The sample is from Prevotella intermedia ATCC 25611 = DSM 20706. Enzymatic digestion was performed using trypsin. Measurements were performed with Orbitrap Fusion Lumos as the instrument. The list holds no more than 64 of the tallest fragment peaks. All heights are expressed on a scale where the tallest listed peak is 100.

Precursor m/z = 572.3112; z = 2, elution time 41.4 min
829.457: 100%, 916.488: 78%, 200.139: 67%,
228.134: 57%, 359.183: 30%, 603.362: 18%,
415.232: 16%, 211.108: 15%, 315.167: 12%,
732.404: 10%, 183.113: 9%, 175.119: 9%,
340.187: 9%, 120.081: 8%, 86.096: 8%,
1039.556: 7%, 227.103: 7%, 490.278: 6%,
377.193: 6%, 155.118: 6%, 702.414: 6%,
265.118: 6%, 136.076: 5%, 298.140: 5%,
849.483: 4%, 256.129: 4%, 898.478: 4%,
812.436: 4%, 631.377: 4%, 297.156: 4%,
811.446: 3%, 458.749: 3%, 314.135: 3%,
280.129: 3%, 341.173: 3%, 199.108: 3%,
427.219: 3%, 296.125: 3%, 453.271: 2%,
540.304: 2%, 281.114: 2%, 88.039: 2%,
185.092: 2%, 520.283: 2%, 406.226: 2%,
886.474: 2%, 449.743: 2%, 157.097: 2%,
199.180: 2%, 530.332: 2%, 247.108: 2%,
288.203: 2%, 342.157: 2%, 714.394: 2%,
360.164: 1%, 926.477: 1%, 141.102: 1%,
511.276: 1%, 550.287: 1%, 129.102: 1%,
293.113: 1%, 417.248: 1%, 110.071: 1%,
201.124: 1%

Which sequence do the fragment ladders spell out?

Precursor m/z 572.3112 at 2+ works out to 1142.608 Da neutral mass.

In the y series, reading runs from the C-terminus and begins at water plus a proton (19.018):
y1 175.119: +156.101 = R
y? 377.193: +202.074 = possibly A + M, or D + S
y? 490.278: +113.085 = L/I
y? 603.362: +113.084 = L/I
y? 732.404: +129.042 = E
y? 829.457: +97.053 = P
y? 916.488: +87.031 = S
Spacing between the final y ion and MH+: 227.13 = possibly A + R, or L/I + N, or Q + V

b ions in order from the N-terminus, measured from a proton (1.007):
b2 228.134: +227.127 = possibly A + R, or L/I + N, or Q + V
b3 315.167: +87.033 = S

These singly charged ions give only part of the sequence: <gap 227.127>SPELL<gap 202.074>R. L stands for leucine or isoleucine, which have the same mass.

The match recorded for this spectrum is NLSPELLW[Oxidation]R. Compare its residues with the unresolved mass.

- NL: calculated 227.127, observed 227.127
- W[Oxidation]: calculated 202.074, observed 202.074
Total: 1142.608 Da calculated, 1142.608 Da from the precursor.

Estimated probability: 90%
Interpreted peaks:
m/z 86.096: imm L/I
m/z 157.097: int SP-CO
m/z 175.119: y1
m/z 183.113: int LS-H2O
m/z 185.092: int SP
m/z 199.108: int PE-CO
m/z 200.139: a2
m/z 201.124: int LS
m/z 211.108: b2-NH3
m/z 227.103: int PE
m/z 228.134: b2
m/z 296.125: int SPE-H2O
m/z 297.156: b3-H2O
m/z 298.140: b3-NH3
m/z 314.135: int SPE
m/z 315.167: b3
m/z 340.187: int PEL
m/z 359.183: y2-H2O
m/z 360.164: y2-NH3
m/z 377.193: y2
m/z 406.226: y6-H2O(2+)
m/z 415.232: y6(2+)
m/z 427.219: int LSPE
m/z 449.743: y7-H2O(2+)
m/z 453.271: int PELL
m/z 458.749: y7(2+)
m/z 490.278: y3
m/z 603.362: y4
m/z 714.394: y5-H2O
m/z 732.404: y5
m/z 811.446: y6-H2O
m/z 812.436: y6-NH3
m/z 829.457: y6
m/z 898.478: y7-H2O
m/z 916.488: y7